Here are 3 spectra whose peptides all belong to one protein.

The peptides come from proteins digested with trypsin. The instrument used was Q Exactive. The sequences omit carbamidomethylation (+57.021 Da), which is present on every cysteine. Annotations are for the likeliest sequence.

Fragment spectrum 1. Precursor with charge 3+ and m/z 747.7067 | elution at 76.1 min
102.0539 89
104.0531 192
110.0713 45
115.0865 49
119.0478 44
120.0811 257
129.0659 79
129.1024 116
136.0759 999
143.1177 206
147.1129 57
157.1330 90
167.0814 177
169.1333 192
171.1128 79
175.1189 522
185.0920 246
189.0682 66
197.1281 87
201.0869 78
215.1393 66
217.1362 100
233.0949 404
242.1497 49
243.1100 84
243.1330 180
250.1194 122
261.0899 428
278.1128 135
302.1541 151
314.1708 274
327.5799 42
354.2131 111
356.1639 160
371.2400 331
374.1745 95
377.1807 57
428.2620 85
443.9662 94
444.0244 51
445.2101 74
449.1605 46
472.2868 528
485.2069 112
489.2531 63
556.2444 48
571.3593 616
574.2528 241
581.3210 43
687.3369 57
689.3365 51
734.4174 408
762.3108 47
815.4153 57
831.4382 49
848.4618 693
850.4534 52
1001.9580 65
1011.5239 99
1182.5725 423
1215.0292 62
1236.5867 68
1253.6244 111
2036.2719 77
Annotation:
136.0759 imm Y
848.4618 y7+
571.3593 y5+
472.2868 y4+
175.1189 y1+
261.0899 b2+
734.4174 y6+
233.0949 a2+
371.2400 y3+
314.1708 int IEA
574.2528 b5+
143.1177 int GI-CO
104.0531 imm M
169.1333 int PV-CO
243.1330 int IE
356.1639 b3-H2O+
302.1541 int IMG
278.1128 int NY
250.1194 int NY-CO
485.2069 b4-H2O+
1253.6244 y11+
354.2131 y3-NH3+
1011.5239 y8+
374.1745 b3+
102.0539 a1+
197.1281 int PV
243.1100 int AGN
129.0659 int AG
171.1128 int GI
201.0869 int EA
445.2101 int MIEA
189.0682 int MG
215.1393 int IE-CO
687.3369 b6+
377.1807 int NYV
242.1497 int GIA
831.4382 y7-NH3+
556.2444 b5-H2O+
Rank 1: EMIEAIMGIAGNYNYVTPVR (confidence 99%)

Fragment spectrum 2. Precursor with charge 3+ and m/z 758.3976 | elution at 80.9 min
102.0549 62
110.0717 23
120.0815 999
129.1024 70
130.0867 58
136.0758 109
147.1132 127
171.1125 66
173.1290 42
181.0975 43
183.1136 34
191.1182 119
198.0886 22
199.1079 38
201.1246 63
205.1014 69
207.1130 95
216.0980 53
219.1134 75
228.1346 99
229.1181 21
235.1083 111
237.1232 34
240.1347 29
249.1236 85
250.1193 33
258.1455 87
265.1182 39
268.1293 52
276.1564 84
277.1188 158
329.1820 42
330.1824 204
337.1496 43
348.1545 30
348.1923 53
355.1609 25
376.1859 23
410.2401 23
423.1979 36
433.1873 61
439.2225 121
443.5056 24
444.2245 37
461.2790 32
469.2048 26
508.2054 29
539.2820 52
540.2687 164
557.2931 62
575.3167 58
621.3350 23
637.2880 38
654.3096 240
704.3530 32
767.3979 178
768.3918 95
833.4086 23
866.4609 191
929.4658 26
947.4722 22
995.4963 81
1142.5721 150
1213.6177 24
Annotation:
120.0815 imm F
654.3096 y5+
330.1824 b3-H2O+
866.4609 y7+
767.3979 y6+
540.2687 y4+
277.1188 int FE
1142.5721 y9+
147.1132 y1+
439.2225 y3+
191.1182 int AF-CO
235.1083 b2+
136.0758 imm Y
228.1346 int IN
207.1130 a2+
258.1455 y2-H2O+
249.1236 int FE-CO
276.1564 y2+
995.4963 y8+
219.1134 int AF
129.1024 y1-H2O+
171.1125 int PT-CO
201.1246 int SI
102.0549 imm E
557.2931 int PTSSLA
575.3167 b5+
130.0867 y1-NH3+
348.1923 b3+
216.0980 int NT
181.0975 int PT-H2O
173.1290 int SI-CO
329.1820 int LNT
265.1182 int TY
199.1079 int PT
637.2880 y5-NH3+
183.1136 int SI-H2O
237.1232 int TY-CO
461.2790 b4+
348.1545 int AFE
508.2054 int NTYE
929.4658 b9-H2O+
1213.6177 y10+
376.1859 int FEV
947.4722 b9+
198.0886 int NT-H2O
229.1181 int EV
Rank 1: FSIINPTSSLAFEVLNTYEK (confidence 99%)

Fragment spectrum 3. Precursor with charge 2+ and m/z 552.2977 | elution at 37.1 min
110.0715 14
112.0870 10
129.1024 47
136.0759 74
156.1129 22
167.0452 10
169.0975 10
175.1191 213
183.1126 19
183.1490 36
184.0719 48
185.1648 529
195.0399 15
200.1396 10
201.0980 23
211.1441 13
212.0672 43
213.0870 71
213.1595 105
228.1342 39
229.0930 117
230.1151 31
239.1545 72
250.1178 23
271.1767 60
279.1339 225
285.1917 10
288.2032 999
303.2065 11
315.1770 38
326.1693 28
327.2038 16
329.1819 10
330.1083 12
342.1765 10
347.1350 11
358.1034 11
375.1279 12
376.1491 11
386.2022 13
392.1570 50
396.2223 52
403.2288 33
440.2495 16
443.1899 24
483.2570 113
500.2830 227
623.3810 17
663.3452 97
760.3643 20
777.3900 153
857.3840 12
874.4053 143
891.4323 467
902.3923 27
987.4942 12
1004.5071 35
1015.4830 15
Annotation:
288.2032 y2+
185.1648 a2+
891.4323 y7+
500.2830 y4+
175.1191 y1+
777.3900 y6+
874.4053 y7-NH3+
229.0930 int NN
483.2570 y4-NH3+
213.1595 b2+
663.3452 y5+
136.0759 imm Y
213.0870 int PD
271.1767 y2-NH3+
392.1570 int NNY
228.1342 int IN
1004.5071 y8+
403.2288 y3+
326.1693 int PDI
201.0980 int NN-CO
760.3643 y6-NH3+
327.2038 b3+
386.2022 y3-NH3+
987.4942 y8-NH3+
376.1491 int YPD
200.1396 int IN-CO
342.1765 int INN
112.0870 imm R-NH3
Rank 1: VINNYPDIR (confidence 99%)

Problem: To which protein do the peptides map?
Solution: HEAT repeat domain-containing protein (FUT82_09015, A0A0B7GSG4, Treponema phagedenis).

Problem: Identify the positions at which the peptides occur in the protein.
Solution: VINNYPDIR (110-118), FSIINPTSSLAFEVLNTYEK (179-198), EMIEAIMGIAGNYNYVTPVR (208-227).

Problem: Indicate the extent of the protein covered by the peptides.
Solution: 20% of the protein: 49 of 242 residues.